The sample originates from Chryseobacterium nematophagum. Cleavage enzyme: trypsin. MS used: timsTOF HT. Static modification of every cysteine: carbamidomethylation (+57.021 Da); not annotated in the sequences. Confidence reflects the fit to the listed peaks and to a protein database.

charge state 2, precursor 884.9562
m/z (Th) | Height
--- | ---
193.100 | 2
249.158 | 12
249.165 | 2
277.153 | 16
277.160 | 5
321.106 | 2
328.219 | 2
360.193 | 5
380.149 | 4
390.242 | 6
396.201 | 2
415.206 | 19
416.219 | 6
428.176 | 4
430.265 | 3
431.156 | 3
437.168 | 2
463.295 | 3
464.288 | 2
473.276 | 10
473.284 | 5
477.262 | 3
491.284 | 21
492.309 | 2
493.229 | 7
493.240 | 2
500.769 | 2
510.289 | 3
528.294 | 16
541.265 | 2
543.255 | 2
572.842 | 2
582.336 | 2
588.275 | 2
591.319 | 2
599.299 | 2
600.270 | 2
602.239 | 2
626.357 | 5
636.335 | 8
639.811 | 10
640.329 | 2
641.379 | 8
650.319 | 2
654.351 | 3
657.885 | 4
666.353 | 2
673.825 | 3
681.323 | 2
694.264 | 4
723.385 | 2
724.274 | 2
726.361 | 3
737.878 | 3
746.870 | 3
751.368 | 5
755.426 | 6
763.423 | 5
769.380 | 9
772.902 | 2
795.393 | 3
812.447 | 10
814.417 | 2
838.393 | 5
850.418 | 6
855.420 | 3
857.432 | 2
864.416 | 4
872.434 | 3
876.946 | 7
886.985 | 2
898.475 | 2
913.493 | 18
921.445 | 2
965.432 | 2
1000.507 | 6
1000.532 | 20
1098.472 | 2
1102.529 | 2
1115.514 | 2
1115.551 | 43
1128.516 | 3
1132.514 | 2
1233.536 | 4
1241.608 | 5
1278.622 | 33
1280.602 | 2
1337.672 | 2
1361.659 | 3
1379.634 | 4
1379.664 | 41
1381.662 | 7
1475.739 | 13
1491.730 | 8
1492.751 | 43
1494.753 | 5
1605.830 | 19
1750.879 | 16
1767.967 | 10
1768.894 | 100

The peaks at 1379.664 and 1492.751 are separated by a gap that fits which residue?
The difference is 113.087, which corresponds to leucine or isoleucine (L/I), residue mass 113.084.

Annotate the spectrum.
249.158 is a2, 277.153 is b2, 380.149 is int(TYD), 390.242 is b3, 415.206 is y3, 463.295 is a4, 473.276 is b4-18, 491.284 is b4, 493.229 is int(LTYD), 500.769 is y9(2+), 510.289 is y4-18, 528.294 is y4, 626.357 is a5, 636.335 is b5-18, 639.811 is y11(2+), 641.379 is y5, 654.351 is b5, 681.323 is y12-18(2+), 737.878 is b13-17(2+), 746.870 is y13(2+), 751.368 is b6-18, 755.426 is y6, 769.380 is b6, 812.447 is y7, 838.393 is b7-18, 913.493 is y8, 1000.532 is y9, 1115.551 is y10, 1128.516 is b10, 1241.608 is b11, 1278.622 is y11, 1337.672 is b12-17, 1361.659 is y12-18, 1379.664 is y12, 1475.739 is y13-17, 1491.730 is b13, 1492.751 is y13, 1605.830 is y14, 1768.894 is precursor

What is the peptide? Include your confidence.
YLLTYDSTGNIIHMK (very strong)

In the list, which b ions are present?
b2, b3, b4, b5, b6, b10, b11 and b13.

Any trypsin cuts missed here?
There are none.